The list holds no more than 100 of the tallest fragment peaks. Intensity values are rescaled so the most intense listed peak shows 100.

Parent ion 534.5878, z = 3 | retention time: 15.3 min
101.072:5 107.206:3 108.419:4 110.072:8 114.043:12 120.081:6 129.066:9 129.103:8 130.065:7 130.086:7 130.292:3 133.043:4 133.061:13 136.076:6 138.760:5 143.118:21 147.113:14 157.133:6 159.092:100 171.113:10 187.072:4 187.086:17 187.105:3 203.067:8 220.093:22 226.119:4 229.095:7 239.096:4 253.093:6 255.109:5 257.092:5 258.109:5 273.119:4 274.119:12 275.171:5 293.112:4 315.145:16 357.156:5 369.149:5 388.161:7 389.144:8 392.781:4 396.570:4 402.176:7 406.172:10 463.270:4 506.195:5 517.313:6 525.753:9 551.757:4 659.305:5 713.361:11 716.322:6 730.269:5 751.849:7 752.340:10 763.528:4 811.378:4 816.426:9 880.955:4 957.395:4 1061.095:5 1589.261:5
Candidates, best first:
- VANNTGPHAASC(cam)FGAK (confidence 90%)
Mods: carbamidomethylation on C12; Formula: C67H104N22O22S; Mass error: -0.0 ppm; Share of listed intensity explained: 20%; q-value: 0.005; Protein's organism: Homo sapiens; Termini: one end was not made by the enzyme; Order not shown by the fragments: N4-T5, G6-H8, A9-F13, G14-A15
Peak labels: [(110.072, "H immonium"), (120.081, "F immonium"), (129.103, "y1-H2O+"), (130.086, "y1-NH3+"), (133.043, "C(cam) immonium"), (143.118, "a2+"), (147.113, "y1+"), (171.113, "b2+"), (275.171, "y3+"), (551.757, "y11++"), (659.305, "y13++"), (716.322, "y14++"), (751.849, "y15++"), (811.378, "y8+")]

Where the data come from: Organism of origin: Homo sapiens. Conditions of this sample: strain: HCT116 (prey membrane proteins); material: streptavidin pull-down eluate; genotype: wild type F. nucleatum bait; treatment: bait: biotinylated F. nucleatum membrane proteins. Protein cleavage by trypsin. Instrument = Q Exactive HF; fragmentation = HCD.